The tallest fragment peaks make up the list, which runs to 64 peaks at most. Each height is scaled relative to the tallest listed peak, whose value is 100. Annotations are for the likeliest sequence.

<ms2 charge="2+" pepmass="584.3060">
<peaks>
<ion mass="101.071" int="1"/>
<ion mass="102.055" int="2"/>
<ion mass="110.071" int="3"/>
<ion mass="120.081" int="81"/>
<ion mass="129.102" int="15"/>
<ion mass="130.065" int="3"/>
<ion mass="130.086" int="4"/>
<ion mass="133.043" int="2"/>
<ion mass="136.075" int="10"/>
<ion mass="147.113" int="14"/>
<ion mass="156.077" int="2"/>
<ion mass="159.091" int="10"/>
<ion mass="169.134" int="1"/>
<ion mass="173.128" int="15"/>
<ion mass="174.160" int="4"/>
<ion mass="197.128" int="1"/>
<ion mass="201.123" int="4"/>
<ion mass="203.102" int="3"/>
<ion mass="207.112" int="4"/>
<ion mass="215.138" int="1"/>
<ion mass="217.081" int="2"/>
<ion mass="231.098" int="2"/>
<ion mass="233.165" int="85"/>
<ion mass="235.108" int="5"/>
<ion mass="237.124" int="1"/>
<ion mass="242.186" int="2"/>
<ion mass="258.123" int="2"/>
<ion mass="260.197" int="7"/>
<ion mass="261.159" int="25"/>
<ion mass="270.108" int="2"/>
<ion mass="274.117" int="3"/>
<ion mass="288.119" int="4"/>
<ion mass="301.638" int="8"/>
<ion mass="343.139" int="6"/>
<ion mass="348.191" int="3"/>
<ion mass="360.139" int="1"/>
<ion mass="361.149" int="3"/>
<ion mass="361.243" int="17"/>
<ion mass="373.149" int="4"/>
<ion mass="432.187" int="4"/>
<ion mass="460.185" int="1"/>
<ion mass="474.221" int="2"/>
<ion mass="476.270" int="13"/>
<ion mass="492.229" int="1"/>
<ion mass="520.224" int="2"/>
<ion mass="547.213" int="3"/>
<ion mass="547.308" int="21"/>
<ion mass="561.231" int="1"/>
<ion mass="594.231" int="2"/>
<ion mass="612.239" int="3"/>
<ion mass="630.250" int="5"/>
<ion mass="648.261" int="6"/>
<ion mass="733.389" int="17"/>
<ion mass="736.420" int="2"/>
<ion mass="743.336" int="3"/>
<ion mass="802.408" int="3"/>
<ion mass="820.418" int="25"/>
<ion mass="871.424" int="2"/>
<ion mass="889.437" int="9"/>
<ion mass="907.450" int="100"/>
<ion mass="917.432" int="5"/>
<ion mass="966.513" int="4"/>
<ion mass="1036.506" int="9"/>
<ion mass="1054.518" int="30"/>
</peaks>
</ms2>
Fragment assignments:
147.113	y1 +K
260.197	y2 +L
361.243	y3 +T
476.270	y4 +D
547.308	y5 +A
733.389	y6 +W
820.418	y7 +S
907.450	y8 +S
1054.518	y9 +F
261.159	b2 +IF
348.191	b3 +S
129.102	y1-H2O
130.086	y1-NH3
242.186	y2-H2O
802.408	y7-H2O
889.437	y8-H2O
1036.506	y9-H2O
233.165	a2
197.128	int TL-H2O
207.112	int FS-CO
215.138	int TL
217.081	int DT
235.108	int FS
258.123	int WA
270.108	int ADT-H2O
274.117	int SW
288.119	int ADT
343.139	int SSW-H2O
361.149	int SSW
373.149	int WAD
432.187	int SSWA
120.081	F immonium
159.091	W immonium
Candidate: IFSSWADTLK
Probability: 0.99
PTMs: none | Formula: C55H82N12O16 | Monoisotopic mass: 1166.5972 Da | Matched intensity: 83% | Measured neutral mass: 1166.597 Da | Stretches of unproven order: none

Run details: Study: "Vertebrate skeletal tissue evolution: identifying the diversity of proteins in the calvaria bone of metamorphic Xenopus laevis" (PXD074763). The sample originates from Xenopus laevis. Sample conditions: material: calvaria bone (frontoparietal); time: stage NF60 (metamorphic tadpole). The protease used was trypsin. The mass spectrometer was Q Exactive HF-X. Peaks come from MaxQuant's processed lists, in which most multiply charged fragments are given as 1+.